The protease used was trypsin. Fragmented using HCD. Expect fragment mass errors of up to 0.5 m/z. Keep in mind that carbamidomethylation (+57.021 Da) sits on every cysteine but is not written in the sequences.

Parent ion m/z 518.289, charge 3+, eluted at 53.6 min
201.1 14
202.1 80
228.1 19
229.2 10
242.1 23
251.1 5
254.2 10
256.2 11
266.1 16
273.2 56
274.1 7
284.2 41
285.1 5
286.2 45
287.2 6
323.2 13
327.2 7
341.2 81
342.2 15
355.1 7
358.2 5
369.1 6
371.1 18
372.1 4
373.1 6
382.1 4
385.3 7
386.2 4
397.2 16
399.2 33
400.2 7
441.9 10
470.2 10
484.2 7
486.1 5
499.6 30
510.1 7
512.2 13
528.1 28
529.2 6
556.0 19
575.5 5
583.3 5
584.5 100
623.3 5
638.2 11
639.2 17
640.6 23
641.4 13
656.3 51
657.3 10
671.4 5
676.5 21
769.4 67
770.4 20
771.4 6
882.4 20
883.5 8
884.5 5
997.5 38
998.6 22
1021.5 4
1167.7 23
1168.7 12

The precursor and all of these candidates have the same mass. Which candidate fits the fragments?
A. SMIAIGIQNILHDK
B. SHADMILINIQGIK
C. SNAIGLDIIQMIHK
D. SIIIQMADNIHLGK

It's C: SNAIGLDIIQMIHK. b and y ions with a match: 4 for A, 0 for B, 19 for C and 8 for D.

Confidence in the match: secure
Peak labels:
584.5: y10++
202.1: b2
769.4: y6
273.2: b3
656.3: y5
284.2: y2
997.5: y8
499.6: y8++
528.1: y4
1167.7: y10
998.6: y8 isotope
676.5: y12++
882.4: y7
770.4: y6 isotope
556.0: y9++
371.1: y9+++
639.2: y5-NH3
266.1: y2-H2O
397.2: y3
512.2: precursor-H2O+++
1168.7: y10 isotope
638.2: y5-H2O
441.9: y7++
657.3: y5 isotope
883.5: y7 isotope
385.3: y6++
369.1: b4-NH3
529.2: y4 isotope
575.5: y10-H2O++
358.2: a4
671.4: b7